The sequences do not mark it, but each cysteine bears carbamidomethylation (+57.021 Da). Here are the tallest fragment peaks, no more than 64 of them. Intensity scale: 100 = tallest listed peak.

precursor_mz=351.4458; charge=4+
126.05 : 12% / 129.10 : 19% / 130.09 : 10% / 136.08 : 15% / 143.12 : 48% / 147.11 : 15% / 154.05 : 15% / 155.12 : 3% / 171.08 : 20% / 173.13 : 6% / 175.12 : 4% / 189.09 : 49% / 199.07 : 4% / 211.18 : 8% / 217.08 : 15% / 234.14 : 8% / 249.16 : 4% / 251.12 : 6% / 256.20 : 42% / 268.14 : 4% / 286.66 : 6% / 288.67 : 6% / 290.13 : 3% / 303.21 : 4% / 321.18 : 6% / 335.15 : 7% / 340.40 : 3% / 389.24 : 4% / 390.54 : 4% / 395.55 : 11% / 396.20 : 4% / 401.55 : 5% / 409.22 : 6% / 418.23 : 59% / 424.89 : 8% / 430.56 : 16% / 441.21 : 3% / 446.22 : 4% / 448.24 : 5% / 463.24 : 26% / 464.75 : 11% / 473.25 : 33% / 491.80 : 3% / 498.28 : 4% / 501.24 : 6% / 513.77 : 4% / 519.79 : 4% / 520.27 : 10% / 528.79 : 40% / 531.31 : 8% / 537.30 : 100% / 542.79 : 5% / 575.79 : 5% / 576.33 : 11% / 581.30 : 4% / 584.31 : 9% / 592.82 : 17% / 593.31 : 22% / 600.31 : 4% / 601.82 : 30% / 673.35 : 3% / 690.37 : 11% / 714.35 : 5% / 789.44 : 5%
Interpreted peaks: 147.11 (y1), 303.21 (y2), 463.24 (y3), 576.33 (y4), 288.67 (y4(2+)), 690.37 (y5), 789.44 (y6), 537.30 (y8(2+)), 601.82 (y9(2+)), 401.55 (y9(3+)), 430.56 (y10(3+)), 129.10 (y1-H2O), 130.09 (y1-NH3), 446.22 (y3-NH3), 673.35 (y5-NH3), 528.79 (y8-NH3(2+)), 592.82 (y9-H2O(2+)), 593.31 (y9-NH3(2+)), 173.13 (a2), 498.28 (int QRVN), 501.24 (int SEQR)
Candidates, best first:
1. LSEQRVNICRK - 99%
Mods: only the fixed ones; Calculated mass: 1401.7511 Da; Share of listed intensity explained: 42%; Backbone bonds with an ion: 9 of 10; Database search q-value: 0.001; Measured neutral mass: 1401.754 Da; Residues the ladder does not order: Q4-R5

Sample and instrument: Proteolysis was carried out with trypsin. Spectra were recorded on Orbitrap Exploris 480 using HCD fragmentation.